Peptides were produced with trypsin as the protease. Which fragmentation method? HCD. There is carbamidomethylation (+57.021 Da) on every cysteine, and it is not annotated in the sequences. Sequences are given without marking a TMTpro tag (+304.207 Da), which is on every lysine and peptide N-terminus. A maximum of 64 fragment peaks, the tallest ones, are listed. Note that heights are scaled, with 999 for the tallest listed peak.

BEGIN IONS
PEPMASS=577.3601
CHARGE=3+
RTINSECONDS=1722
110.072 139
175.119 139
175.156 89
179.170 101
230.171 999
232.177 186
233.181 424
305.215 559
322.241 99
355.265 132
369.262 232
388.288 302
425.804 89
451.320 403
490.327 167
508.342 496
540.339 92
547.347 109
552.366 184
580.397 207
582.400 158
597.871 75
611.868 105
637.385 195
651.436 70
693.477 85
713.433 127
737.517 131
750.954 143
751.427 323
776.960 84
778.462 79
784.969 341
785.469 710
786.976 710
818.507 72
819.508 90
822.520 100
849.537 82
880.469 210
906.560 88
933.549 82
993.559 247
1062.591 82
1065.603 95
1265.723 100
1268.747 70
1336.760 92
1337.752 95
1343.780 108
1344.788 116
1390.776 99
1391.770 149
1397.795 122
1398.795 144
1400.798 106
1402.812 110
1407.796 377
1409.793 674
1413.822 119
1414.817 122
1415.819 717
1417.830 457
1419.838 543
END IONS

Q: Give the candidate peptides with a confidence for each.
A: KLENEGK (high, 99%)

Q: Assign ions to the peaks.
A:
y(1)+ 451.320
y(2)+ 508.342
y(3)+ 637.385
y(4)+ 751.427
y(5)+ 880.469
y(6)+ 993.559
b(1)+ 737.517
b(1)++ 369.262
b(2)++ 425.804
b(3)++ 490.327
b(4)++ 547.347
b(5)++ 611.868
whole tag 305.215

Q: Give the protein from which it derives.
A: Transcription elongation factor A protein-like 4 (TCEAL4, Q96EI5, Homo sapiens), residues 40 to 46.

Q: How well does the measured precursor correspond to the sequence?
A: Error in ppm: +1.7 (calculated m/z 577.3591).

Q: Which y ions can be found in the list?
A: y1, y2, y3, y4, y5 and y6.

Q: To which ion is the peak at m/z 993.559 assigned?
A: m/z 993.559 is due to y(6)+, that is, the last 6 residues (LENEGK), charge 1+.